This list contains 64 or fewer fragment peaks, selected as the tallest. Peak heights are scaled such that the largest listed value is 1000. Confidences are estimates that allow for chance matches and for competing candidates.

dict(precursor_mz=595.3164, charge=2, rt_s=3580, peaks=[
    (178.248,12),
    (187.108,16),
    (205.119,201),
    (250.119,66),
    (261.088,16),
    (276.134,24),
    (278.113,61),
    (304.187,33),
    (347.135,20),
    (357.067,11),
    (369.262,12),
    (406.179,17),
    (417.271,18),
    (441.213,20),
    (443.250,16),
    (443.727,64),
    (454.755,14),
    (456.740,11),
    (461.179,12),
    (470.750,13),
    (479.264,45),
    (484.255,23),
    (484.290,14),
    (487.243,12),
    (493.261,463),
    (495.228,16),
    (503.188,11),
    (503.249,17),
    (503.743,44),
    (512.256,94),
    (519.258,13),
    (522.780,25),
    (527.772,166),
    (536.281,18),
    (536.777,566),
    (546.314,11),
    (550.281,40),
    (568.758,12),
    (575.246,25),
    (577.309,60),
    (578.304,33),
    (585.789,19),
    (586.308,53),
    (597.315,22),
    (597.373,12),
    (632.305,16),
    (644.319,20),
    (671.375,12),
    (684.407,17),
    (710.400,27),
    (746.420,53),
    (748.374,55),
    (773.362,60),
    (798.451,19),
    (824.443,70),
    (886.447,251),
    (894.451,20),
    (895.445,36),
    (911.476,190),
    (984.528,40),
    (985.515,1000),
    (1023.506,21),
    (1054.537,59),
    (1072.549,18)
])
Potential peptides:
* RQLDMELVSV | 99%
PTMs: none | Molecular formula: C50H88N14O17S | Mass error: +0.8 ppm | Share of listed intensity explained: 68% | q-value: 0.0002 | Organism: Homo sapiens | Precursor neutral mass: 1188.618 Da
Fragment annotation:
- y2-H2O, 187.108
- y2, 205.119
- y3, 304.187
- y4, 417.271
- b7(2+), 443.727
- b8-H2O(2+), 484.255
- b8(2+), 493.261
- b9-H2O(2+), 527.772
- b9(2+), 536.777
- y5, 546.314
- parent-H2O(2+), 586.308
- b5, 644.319
- b6, 773.362
- b7, 886.447
- b8, 985.515
- b9-H2O, 1054.537
- b9, 1072.549
Likely also present: NYSNIRFQF [z=2] - b2 278.113, y3 441.213, y4 597.315, y5 710.400, b6 748.374, y6 824.443, b7 895.445, y7 911.476, b8 1023.506

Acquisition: The sample was sourced from Homo sapiens. Conditions of this sample: material: CD34-enriched hematopoietic progenitor cells from mobilized blood; clinical group: benign (no hematological malignancy); extract: HLA class I peptides (W6/32 immunoaffinity); method: nano-LC-MS/MS, Orbitrap Fusion Lumos, CID, positive. The analysis was done without digesting the sample with a protease. Ions fragmented via CID.